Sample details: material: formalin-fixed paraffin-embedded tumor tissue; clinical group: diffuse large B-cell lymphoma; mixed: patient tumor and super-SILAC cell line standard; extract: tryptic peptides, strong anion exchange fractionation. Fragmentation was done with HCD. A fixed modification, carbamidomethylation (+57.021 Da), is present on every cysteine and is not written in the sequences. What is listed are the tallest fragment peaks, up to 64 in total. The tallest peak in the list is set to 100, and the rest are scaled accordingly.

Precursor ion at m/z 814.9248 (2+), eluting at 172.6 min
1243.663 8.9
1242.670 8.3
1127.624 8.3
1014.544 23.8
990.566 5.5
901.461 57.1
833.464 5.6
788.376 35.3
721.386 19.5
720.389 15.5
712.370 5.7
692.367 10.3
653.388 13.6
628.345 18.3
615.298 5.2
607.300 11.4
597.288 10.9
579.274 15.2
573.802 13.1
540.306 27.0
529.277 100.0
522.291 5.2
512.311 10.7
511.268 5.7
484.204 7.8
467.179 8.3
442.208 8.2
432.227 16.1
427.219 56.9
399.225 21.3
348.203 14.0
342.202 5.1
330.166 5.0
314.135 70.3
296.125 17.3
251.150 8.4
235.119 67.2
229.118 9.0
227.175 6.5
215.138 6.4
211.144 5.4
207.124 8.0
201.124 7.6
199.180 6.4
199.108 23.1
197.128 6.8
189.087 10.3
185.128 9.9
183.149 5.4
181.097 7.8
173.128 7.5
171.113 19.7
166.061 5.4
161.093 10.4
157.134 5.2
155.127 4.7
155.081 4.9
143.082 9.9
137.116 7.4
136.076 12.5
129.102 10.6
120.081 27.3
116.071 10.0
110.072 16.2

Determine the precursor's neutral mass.
1627.835 Da [(m/z − 1.00728) × 2].

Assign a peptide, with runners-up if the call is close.
STPTDLILCVPHLY (prob. 99%)

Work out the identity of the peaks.
| m/z | ion |
|---|---|
| 432.227 | y(3) |
| 529.277 | y(4) |
| 628.345 | y(5) |
| 788.376 | y(6) |
| 901.461 | y(7) |
| 1014.544 | y(8) |
| 1127.624 | y(9) |
| 189.087 | b(2) |
| 615.298 | b(6) |
| 511.268 | y(4)-H2O |
| 484.204 | b(5)-H2O |
| 597.288 | b(6)-H2O |
| 161.093 | a(2) |
| 296.125 | int PTD-H2O |
| 314.135 | int PTD |
| 330.166 | int TDL |
| 342.202 | int DLI |
| 348.203 | int PHL |
| 427.219 | int PTDL |
| 540.306 | int PTDLI |
| 653.388 | int PTDLIL |
| 110.072 | immonium H |
| 136.076 | immonium Y |

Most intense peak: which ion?
Assignment for m/z 529.277: y(4), i.e. the last 4 residues (PHLY), charge 1+.

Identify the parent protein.
Cytoskeleton-associated protein 5 (CKAP5, Q14008), residues 1011 to 1024.